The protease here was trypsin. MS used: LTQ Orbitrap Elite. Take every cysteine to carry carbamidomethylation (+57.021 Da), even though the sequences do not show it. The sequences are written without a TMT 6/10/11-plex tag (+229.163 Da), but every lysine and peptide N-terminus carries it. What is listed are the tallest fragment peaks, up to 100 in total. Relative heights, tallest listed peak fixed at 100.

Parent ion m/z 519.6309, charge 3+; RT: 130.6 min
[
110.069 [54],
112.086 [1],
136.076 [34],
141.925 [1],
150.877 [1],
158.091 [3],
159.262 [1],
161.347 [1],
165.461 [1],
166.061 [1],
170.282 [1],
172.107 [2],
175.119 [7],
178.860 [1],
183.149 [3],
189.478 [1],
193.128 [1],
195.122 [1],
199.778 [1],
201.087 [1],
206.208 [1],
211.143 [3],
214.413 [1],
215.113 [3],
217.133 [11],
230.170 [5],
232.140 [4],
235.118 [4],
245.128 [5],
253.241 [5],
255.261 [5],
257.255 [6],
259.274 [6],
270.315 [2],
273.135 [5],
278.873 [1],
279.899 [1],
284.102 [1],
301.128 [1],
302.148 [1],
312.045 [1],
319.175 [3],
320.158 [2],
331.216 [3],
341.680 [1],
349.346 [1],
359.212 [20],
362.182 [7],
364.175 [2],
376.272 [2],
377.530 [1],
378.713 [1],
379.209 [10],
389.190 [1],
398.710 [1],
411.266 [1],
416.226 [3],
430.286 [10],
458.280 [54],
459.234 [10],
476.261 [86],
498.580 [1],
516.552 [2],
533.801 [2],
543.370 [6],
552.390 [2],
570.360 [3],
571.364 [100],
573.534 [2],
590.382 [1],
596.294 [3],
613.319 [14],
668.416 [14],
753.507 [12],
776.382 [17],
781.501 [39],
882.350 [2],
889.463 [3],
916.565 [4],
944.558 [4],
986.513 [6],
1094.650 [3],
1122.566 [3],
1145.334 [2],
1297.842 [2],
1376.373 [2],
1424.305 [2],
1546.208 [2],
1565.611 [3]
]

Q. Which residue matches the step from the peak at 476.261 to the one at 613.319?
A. Gap: 137.058 | Match: histidine (H) | Residue mass: 137.059

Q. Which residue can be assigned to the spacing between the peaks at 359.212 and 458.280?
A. Delta = 99.068; match: valine (V) (residue mass 99.068).

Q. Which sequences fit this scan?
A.
1. EVLPLYHPFGR, confident, 99%

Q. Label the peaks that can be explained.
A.
110.069 → H immonium
112.086 → R-NH3 immonium
136.076 → Y immonium
158.091 → y1-NH3
175.119 → y1
183.149 → internal-LP-CO
211.143 → internal-LP
215.113 → y2-NH3
217.133 → internal-PF-CO
230.170 → intact tag
232.140 → y2
235.118 → internal-HP
245.128 → internal-PF
273.135 → internal-YH-CO
301.128 → internal-YH
302.148 → internal-PFG
331.216 → a1
359.212 → b1
362.182 → y3-NH3
379.209 → y3
430.286 → a2
458.280 → b2
459.234 → y4-NH3
476.261 → y4
543.370 → a3
571.364 → b3
596.294 → y5-NH3
613.319 → y5
668.416 → b4
753.507 → a5
776.382 → y6
781.501 → b5
889.463 → y7
916.565 → a6
944.558 → b6
986.513 → y8

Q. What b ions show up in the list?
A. b1, b2, b3, b4, b5 and b6.